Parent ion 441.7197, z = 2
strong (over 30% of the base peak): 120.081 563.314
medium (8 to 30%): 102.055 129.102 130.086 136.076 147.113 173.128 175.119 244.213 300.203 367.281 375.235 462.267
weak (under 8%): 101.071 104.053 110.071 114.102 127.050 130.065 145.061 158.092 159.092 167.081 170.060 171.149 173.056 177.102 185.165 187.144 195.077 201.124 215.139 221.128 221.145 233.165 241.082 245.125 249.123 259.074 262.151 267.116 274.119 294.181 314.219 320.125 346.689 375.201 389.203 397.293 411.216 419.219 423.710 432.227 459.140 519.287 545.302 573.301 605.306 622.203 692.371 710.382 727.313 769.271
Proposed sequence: DGFTSLSR [99%]
Chemical formula: C37H59N11O14
Calculated mass: 881.4243 Da
Error: +0.6 ppm
Share of listed intensity explained: 56%
Bonds covered: 6 of 7
Precursor neutral mass: 881.425 Da
Explained peaks:
120.081,imm. F
563.314,y5
462.267,y4
173.128,int. SL-CO
175.119,y1
375.235,y3
710.382,y6
145.061,a2
201.124,int. SL
173.056,b2
262.151,y2
245.125,y2-NH3
375.201,y7-H2O^2
221.128,int. FT-CO
320.125,b3
545.302,y5-H2O
346.689,y6-H2O^2
389.203,int. TSLS
249.123,int. FT
158.092,y1-NH3
692.371,y6-H2O

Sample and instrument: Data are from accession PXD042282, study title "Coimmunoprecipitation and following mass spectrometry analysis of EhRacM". The sample material stems from Entamoeba histolytica HM-1:IMSS. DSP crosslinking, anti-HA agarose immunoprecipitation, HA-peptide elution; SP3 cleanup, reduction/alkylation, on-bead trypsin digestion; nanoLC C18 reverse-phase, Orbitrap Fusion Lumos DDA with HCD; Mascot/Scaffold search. Peptides were produced with trypsin as the protease. Spectrometer: Orbitrap Fusion Lumos.